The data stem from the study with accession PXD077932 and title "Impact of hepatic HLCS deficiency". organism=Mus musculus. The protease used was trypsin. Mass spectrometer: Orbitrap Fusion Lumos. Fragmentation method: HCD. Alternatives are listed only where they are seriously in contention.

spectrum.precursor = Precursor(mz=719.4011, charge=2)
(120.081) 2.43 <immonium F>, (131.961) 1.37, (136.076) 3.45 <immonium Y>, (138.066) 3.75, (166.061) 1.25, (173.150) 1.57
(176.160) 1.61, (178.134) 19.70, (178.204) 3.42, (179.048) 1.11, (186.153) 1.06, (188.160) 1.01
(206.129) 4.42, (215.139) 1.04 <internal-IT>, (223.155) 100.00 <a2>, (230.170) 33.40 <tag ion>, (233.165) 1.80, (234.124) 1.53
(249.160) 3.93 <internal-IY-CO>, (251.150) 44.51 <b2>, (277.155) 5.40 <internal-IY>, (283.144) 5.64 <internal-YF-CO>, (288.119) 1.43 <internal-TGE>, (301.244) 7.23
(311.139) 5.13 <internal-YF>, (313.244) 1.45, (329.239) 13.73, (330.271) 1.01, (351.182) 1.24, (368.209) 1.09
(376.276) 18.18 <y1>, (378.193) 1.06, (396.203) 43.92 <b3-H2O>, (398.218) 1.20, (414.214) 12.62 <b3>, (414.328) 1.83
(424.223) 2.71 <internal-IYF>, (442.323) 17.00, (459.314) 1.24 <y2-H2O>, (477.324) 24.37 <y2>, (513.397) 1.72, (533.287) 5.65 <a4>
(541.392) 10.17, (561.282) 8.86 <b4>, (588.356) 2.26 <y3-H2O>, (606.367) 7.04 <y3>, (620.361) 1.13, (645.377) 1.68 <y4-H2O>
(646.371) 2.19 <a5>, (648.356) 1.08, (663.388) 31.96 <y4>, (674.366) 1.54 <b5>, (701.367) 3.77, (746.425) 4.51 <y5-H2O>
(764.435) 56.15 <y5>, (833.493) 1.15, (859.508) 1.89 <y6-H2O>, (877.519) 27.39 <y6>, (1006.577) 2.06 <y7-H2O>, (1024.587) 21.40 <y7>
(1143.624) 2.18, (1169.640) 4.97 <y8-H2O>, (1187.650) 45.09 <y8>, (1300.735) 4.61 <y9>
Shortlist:
1) HIYFITGETK[TMT6plex]: almost certain
Formula: C65[13C]4H105N14[15N]O18
Theoretical neutral mass: 1436.7867 Da
Precursor error: +0.7 ppm
Share of listed intensity explained: 83%
Bonds covered: 9 of 9
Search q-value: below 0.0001
From protein: Heat shock protein HSP 90-alpha (Hsp90aa1, P07901)
Protein positions: 491-500
Organism: Mus musculus
Observed mass: 1436.788 Da
Order not fixed by the main ion series: none